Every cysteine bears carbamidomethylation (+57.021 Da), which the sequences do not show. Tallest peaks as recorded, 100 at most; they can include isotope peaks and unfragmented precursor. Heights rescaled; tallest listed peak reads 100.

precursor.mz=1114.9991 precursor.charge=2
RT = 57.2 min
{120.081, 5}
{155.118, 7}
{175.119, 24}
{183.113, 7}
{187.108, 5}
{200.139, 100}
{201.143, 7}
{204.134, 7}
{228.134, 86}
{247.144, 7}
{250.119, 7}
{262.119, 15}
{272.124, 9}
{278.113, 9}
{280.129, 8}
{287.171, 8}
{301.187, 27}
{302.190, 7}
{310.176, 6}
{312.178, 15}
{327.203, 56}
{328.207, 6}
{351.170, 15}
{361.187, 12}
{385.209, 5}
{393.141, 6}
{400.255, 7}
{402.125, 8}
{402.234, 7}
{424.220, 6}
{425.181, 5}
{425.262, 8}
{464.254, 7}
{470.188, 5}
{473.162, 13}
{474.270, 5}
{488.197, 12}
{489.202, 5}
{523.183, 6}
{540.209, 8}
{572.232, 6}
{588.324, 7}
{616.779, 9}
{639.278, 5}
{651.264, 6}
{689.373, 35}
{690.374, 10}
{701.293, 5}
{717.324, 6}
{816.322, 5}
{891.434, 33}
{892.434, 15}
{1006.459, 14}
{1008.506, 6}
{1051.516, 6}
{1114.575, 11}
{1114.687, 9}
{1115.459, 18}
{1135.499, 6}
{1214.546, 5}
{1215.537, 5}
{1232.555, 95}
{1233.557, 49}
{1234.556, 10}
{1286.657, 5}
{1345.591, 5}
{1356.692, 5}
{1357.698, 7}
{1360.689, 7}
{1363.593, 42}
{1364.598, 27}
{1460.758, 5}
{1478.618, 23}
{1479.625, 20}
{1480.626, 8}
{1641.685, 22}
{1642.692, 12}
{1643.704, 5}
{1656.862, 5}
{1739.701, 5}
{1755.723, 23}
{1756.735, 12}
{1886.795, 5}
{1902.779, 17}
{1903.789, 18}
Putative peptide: NIVFNYDMPEDSDTYLHR
Assignment confidence: 99%
Other possibilities: none
Modifications: none
Calculated monoisotopic mass: 2227.9844 Da
Error: -0.4 ppm
Cleavages seen: 14 of 17
Protein: ATP-dependent RNA helicase DDX39A (DDX39A, O00148)
Measured neutral mass: 2227.984 Da
Peak identities: 175.12 (y1) | 312.18 (y2) | 425.26 (y3) | 689.37 (y5) | 891.43 (y7) | 1006.46 (y8) | 1135.50 (y9) | 1232.56 (y10) | 616.78 (y10^2) | 1363.59 (y11) | 1478.62 (y12) | 1755.72 (y14) | 1902.78 (y15) | 228.13 (b2) | 327.20 (b3) | 474.27 (b4) | 1641.69 (b14) | 1214.55 (y10-18) | 1345.59 (y11-18) | 310.18 (b3-17) | 200.14 (a2) | 247.14 (internal VF) | 250.12 (internal NY-28) | 262.12 (internal FN) | 278.11 (internal NY) | 361.19 (internal VFN) | 393.14 (internal NYD) | 425.18 (internal FNY) | 540.21 (internal FNYD) | 120.08 (imm(F)) | 201.14 (a2 isotope) | 328.21 (b3 isotope) | 690.37 (y5 isotope) | 892.43 (y7 isotope) | 1233.56 (y10 isotope) | 1234.56 (y10 2nd isotope) | 1364.60 (y11 isotope) | 1479.63 (y12 isotope) | 1480.63 (y12 2nd isotope) | 1642.69 (b14 isotope) | 1643.70 (b14 2nd isotope) | 1756.74 (y14 isotope) | 1903.79 (y15 isotope)

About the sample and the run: Sample: Homo sapiens. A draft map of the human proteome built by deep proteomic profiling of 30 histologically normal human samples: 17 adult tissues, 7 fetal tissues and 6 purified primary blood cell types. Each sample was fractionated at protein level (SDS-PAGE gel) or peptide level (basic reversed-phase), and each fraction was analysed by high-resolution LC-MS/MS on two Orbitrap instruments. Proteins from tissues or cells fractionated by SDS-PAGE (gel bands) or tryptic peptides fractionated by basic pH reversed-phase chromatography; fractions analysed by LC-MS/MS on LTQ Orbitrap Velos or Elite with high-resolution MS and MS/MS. Sample details: clinical group: histologically normal; time: adult; material: CD4+ T cells; extract: basic reversed-phase peptide fractionation; method: basic reversed-phase fractionation, LTQ Orbitrap Elite; fraction: 05. The fragmentation method was HCD.